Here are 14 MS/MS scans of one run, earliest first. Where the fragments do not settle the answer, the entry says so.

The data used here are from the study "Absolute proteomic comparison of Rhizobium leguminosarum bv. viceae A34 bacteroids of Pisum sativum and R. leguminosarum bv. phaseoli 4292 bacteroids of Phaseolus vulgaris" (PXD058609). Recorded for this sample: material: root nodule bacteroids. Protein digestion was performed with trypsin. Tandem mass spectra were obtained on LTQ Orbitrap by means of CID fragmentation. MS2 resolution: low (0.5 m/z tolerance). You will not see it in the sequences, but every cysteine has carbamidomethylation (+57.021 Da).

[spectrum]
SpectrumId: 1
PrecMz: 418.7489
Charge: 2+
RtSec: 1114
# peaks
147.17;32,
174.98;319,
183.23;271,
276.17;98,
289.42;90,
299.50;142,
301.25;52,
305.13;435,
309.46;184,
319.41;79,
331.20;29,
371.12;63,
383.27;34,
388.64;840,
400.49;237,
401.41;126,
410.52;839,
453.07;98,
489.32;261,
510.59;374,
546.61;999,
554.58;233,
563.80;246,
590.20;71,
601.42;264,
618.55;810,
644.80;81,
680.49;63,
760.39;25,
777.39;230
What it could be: unidentified
Observed mass: 835.483 Da

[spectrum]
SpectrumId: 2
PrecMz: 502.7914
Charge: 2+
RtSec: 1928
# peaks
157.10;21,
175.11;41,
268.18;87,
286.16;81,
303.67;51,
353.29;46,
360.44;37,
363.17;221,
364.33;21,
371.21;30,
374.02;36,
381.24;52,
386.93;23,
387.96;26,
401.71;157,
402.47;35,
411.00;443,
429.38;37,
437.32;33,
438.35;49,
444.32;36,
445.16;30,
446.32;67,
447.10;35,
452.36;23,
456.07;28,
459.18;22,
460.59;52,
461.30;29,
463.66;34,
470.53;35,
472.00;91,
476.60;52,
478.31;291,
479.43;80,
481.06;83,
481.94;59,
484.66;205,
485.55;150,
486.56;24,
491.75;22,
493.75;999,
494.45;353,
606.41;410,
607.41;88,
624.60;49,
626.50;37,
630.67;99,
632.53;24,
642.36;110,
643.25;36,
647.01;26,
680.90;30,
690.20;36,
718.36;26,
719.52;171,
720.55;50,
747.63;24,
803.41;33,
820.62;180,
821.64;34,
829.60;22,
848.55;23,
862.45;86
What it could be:
1) LATLKDSTR (very strong, 98%)
Observed mass: 1003.568 Da
Fragment matches: y1+ (175.11), y3+ (363.17), y4+ (478.31), y5+ (606.41), y6+ (719.52), y7+ (820.62), y7++ (411.00), b3+ (286.16), b6+ (642.36), y4-NH3+ (461.30), b3-H2O+ (268.18), b4-H2O+ (381.24), precursor-H2O++ (493.75), y3+ isotope (364.33), y4+ isotope (479.43), y5+ isotope (607.41), b6+ isotope (643.25), y6+ isotope (720.55), y7+ isotope (821.64)

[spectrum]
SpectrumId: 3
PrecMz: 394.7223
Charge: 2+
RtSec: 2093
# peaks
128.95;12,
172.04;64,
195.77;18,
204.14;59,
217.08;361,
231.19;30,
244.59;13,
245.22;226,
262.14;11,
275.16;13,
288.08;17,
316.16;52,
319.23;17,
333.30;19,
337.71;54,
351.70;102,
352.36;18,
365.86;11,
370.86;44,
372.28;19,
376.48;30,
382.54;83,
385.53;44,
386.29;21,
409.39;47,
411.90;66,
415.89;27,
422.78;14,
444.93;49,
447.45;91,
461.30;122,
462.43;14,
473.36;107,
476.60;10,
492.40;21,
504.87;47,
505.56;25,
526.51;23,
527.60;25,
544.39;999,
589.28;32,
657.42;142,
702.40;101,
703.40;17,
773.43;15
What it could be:
1) MLATQPK (strong, 85%)
2) another sequence or form (very weak, 15%)
Observed mass: 787.430 Da
Fragment matches: y3+ (372.28), y4+ (473.36), y5+ (544.39), y6+ (657.42), b2+ (245.22), b3+ (316.16), y5-H2O+ (526.51), a2+ (217.08)

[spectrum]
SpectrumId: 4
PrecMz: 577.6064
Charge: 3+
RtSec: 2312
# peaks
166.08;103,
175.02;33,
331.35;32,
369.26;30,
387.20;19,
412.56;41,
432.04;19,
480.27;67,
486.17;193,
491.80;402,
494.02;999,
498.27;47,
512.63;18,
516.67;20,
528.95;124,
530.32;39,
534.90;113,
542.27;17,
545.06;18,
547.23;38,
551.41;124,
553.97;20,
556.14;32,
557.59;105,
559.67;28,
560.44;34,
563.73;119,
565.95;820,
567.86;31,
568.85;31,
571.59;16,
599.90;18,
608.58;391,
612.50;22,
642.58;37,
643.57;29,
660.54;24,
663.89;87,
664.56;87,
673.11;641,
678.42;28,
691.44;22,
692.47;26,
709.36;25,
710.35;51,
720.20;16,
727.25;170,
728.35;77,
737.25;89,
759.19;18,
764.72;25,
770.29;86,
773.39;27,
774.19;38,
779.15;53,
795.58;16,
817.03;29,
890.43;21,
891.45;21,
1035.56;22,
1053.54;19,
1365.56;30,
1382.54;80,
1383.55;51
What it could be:
1) EEKENDYYLSERR (very strong, 99%)
Observed mass: 1729.797 Da
Fragment matches: y1+ (175.02), y2+ (331.35), y2++ (166.08), y4+ (547.23), y5+ (660.54), y6++ (412.56), y7++ (494.02), y8++ (551.41), y9++ (608.58), y10++ (673.11), y11++ (737.25), y11+++ (491.80), y12+++ (534.90), b3+ (387.20), b12++ (779.15), y4-NH3+ (530.32), y10-H2O++ (663.89), b3-H2O+ (369.26), b4-H2O+ (498.27), b6-H2O+ (727.25), b7-H2O+ (890.43), b11-H2O+ (1382.54), y12-H2O+++ or y12-NH3+++ (528.95), b12-NH3++ or b12-H2O++ (770.29), b6-H2O+ isotope (728.35)

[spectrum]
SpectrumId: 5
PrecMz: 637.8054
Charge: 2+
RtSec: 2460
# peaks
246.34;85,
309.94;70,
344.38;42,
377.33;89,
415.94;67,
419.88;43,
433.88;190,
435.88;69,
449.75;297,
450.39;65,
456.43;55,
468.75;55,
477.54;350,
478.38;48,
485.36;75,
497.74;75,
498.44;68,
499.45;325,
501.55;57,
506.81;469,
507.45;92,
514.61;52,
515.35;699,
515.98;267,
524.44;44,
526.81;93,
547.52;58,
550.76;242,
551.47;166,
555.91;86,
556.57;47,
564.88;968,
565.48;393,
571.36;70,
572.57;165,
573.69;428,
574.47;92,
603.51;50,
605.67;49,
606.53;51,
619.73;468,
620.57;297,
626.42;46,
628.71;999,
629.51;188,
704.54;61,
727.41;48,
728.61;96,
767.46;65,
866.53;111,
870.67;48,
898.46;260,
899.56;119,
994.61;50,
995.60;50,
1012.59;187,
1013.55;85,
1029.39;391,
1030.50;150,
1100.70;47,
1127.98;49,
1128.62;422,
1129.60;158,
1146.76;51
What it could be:
1) MMGPMRGHMVK (very strong, 99%)
Organism: Rhizobium leguminosarum | Observed mass: 1273.596 Da
Fragment matches: y2+ (246.34), y3+ (377.33), y5+ (571.36), y6+ (727.41), y9+ (1012.59), y9++ (506.81), y10++ (572.57), b6+ (704.54), b8+ (898.46), b8++ (449.75), b9+ (1029.39), b9++ (515.35), b10+ (1128.62), b10++ (564.88), y9-H2O+ (994.61), precursor-H2O++ (628.71), b8+ isotope (899.56), y9+ isotope (1013.55), b9+ isotope (1030.50), b10+ isotope (1129.60)

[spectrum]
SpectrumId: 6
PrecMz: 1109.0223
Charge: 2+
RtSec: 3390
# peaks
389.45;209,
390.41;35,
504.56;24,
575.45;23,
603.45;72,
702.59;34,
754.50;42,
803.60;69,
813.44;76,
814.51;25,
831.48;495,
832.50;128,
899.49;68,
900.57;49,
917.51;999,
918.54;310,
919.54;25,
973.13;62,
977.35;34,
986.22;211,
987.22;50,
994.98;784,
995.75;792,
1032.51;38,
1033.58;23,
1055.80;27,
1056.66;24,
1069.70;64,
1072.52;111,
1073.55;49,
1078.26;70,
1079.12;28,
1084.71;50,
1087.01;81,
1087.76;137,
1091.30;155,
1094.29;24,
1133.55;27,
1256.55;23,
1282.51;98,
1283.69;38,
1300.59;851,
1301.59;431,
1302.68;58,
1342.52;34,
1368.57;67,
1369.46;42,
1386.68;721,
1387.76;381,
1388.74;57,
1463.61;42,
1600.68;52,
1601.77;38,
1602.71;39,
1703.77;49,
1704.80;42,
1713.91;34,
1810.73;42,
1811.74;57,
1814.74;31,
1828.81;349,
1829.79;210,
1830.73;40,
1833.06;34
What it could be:
1) DASDLDADIRTENPEEGTIR (weak, 60%)
2) another sequence or form (weak, 40%)
Observed mass: 2216.030 Da
Fragment matches: y3+ (389.45), y5+ (575.45), y14+ (1600.68), b10+ (1072.52), b17-NH3+ (1811.74), y16+ or b17+ (1828.81), y3+ isotope (390.41), b10+ isotope (1073.55), y14+ isotope (1601.77)

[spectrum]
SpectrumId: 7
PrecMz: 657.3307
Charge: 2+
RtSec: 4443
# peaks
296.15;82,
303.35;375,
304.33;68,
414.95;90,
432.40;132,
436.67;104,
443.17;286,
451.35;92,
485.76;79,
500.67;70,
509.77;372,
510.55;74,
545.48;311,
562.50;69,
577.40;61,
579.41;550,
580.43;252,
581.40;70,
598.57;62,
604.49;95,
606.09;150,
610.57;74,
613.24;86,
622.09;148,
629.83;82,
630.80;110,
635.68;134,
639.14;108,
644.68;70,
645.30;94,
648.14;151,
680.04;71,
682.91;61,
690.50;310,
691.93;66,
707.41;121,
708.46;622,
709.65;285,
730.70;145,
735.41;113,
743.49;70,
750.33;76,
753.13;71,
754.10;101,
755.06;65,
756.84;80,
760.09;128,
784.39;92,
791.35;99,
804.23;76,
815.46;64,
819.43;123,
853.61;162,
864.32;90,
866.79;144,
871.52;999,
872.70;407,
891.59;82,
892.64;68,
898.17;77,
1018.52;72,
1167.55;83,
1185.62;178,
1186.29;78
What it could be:
1) (-17.03)-QIAFYEFERK (strong, 95%)
Observed mass: 1312.647 Da
Fragment matches: y2+ (303.35), y3+ (432.40), y4+ (579.41), y5+ (708.46), y6+ (871.52), y7+ (1018.52), y7++ (509.77), y8++ (545.48), b3+ (296.15), b4+ (443.17), b6+ (735.41), b9+ (1167.55), y4-NH3+ (562.50), a6+ (707.41), y4+ isotope (580.43), y5+ isotope (709.65), y6+ isotope (872.70)

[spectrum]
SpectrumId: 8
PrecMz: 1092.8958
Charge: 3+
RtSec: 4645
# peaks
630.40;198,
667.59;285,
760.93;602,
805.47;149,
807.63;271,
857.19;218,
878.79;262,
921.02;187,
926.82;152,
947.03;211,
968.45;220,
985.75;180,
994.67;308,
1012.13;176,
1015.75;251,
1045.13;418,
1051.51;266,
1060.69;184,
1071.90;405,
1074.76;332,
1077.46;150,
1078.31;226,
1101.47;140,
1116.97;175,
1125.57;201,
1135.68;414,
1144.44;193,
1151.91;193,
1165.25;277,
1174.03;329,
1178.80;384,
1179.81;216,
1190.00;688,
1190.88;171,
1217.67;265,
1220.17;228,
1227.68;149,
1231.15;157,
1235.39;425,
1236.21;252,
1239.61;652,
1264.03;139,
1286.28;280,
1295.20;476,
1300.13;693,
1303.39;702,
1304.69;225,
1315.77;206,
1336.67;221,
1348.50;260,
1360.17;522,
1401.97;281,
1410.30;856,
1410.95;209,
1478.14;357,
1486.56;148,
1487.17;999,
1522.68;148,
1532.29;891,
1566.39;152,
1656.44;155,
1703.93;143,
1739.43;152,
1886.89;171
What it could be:
1) TLSGVTLQVEDAQNDVSKQQSQIQNFIASK (strong, 90%)
Observed mass: 3275.666 Da
Fragment matches: y7+ (807.63), y10+ (1135.68), y17++ (968.45), y21++ (1190.00), y22++ (1239.61), y23++ (1303.39), y24++ (1360.17), y25++ (1410.30), b20++ (1071.90), b22++ (1178.80), b23++ (1235.39), b24++ (1300.13), b27++ (1487.17), b28++ or y28-H2O++ (1522.68)

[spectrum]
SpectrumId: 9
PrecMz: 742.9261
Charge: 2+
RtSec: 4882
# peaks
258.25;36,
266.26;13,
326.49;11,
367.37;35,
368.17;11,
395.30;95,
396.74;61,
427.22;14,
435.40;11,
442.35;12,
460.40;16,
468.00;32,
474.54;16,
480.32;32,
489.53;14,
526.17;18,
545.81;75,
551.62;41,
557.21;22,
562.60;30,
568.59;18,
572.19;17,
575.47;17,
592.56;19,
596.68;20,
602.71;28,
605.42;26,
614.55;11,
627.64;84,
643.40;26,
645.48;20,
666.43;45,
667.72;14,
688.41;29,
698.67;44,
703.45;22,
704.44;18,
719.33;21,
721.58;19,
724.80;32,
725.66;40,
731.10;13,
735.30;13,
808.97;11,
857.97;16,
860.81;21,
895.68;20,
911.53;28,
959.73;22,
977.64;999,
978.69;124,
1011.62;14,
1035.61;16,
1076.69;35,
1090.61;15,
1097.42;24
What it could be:
1) (-17.03)-QGLLLPVDDYIKK (strong, 90%)
Observed mass: 1483.838 Da
Fragment matches: y5+ (666.43), y8+ (977.64), y9++ (545.81), b4+ (395.30), b6+ (605.42), y2-NH3+ (258.25), a4+ (367.37), a5+ (480.32), y8+ isotope (978.69)

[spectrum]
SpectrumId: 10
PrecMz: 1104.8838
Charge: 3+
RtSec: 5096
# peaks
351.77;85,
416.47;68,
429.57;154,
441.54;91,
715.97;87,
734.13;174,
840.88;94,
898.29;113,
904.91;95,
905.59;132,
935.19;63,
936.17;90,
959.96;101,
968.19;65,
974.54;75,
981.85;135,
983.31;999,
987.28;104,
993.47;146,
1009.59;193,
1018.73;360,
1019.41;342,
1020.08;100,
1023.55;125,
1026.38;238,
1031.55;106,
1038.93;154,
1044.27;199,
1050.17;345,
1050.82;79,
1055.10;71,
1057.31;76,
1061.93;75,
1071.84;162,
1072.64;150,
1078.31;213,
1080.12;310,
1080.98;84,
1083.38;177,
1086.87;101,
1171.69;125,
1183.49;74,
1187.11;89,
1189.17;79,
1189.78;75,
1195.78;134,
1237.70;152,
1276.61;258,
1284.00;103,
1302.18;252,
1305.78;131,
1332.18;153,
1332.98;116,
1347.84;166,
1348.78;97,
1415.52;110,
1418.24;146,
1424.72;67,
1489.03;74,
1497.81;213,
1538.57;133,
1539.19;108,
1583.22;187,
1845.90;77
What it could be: no reliable match
Observed mass: 3311.630 Da

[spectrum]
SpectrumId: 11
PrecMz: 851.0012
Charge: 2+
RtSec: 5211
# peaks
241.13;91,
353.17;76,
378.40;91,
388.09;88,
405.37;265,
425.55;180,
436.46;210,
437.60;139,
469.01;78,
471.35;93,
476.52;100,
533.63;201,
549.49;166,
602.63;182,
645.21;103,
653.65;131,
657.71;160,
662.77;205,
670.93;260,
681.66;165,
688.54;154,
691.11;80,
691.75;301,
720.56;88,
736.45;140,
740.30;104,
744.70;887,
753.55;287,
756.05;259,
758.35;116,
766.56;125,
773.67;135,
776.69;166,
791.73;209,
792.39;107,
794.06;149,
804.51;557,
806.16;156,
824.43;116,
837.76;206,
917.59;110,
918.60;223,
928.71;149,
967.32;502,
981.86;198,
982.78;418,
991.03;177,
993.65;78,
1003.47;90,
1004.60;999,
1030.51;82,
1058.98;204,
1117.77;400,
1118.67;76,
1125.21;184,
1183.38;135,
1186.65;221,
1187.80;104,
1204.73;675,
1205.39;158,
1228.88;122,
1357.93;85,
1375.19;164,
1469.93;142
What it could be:
1) NVLGLSLSLLSAETRK (very strong, 99%)
Observed mass: 1699.988 Da
Fragment matches: y7+ (804.51), y8+ (917.59), y9+ (1004.60), y10+ (1117.77), y11+ (1204.73), y14++ (744.70), y15++ (794.06), y14-H2O+ (1469.93), b8-H2O+ (766.56), b10-NH3+ (993.65), y10+ isotope (1118.67)

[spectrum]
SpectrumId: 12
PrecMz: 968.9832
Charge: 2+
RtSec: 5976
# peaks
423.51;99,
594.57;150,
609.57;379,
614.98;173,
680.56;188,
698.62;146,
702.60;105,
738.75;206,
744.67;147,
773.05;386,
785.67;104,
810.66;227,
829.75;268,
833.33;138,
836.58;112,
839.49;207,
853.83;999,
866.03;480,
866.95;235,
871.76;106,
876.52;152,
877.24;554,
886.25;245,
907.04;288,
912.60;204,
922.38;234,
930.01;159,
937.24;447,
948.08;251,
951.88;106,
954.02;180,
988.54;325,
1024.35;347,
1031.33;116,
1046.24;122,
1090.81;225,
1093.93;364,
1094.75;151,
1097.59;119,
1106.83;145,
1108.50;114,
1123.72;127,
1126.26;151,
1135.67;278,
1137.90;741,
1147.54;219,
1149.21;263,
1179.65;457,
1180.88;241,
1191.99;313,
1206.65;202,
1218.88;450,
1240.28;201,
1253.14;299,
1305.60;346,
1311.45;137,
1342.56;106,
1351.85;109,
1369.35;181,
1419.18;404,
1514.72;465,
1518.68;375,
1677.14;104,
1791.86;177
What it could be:
1) NAM(+15.99)ADLVADNLIAWFEK (strong, 90%)
Observed mass: 1935.952 Da
Fragment matches: y3+ (423.51), y4+ (609.57), y5+ (680.56), y9+ (1135.67), y10+ (1206.65), y11+ (1305.60), y12+ (1419.18), y15++ (876.52), b10+ (1031.33), b14+ (1514.72)

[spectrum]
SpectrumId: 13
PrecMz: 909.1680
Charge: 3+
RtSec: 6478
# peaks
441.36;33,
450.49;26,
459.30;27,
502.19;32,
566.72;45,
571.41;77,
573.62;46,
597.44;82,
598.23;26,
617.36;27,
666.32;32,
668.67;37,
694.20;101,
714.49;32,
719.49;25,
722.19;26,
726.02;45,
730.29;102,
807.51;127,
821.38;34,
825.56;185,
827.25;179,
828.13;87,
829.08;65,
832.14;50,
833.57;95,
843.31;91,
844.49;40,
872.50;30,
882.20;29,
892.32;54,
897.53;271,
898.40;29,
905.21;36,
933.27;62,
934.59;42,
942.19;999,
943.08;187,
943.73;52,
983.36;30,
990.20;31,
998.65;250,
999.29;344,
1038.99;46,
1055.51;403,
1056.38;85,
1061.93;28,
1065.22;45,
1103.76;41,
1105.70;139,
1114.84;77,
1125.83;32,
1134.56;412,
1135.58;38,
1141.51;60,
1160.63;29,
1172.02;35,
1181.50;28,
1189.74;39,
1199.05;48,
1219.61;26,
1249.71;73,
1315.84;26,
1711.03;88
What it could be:
1) IDTEGTLLGNVIALALEANGIKTQDR (strong, 90%)
Observed mass: 2724.482 Da
Fragment matches: y12+ (1315.84), y18++ (942.19), y19++ (998.65), y20++ (1055.51), y21++ (1105.70), y22++ (1134.56), y24+++ (833.57), b4+ (459.30), b6+ (617.36), b7+ (730.29), b8+ (843.31), y24-H2O+++ (827.25), b8-H2O+ (825.56), a9+ (872.50), b8+ isotope (844.49)

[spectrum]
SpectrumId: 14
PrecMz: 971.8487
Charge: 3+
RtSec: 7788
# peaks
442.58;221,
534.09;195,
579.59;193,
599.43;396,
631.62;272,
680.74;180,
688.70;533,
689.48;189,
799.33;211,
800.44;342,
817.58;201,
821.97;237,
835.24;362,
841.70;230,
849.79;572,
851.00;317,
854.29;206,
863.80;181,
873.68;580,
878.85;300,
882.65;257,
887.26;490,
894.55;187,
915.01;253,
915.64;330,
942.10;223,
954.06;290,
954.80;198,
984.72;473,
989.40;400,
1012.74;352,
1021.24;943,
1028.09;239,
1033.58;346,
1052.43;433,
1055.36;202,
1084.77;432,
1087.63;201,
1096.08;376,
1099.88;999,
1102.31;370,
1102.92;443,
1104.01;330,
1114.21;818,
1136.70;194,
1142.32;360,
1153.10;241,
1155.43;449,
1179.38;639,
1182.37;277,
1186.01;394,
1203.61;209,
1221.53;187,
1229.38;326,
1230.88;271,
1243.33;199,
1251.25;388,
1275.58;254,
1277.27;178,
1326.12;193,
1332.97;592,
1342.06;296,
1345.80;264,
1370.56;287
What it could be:
1) LVAESMSKDLGQQIVVENVGGAGGTLGAGR (moderate, 80%)
2) another sequence or form (very weak, 20%)
Observed mass: 2912.524 Da
Fragment matches: y11+ (873.68), y26++ (1251.25), b15++ (800.44), b16++ (849.79), b19++ (1021.24), b25++ (1221.53), y10-NH3+ (799.33), y24++ or b23++ (1142.32), b28++ or y28-H2O++ (1342.06), b29++ or b13-NH3+ (1370.56)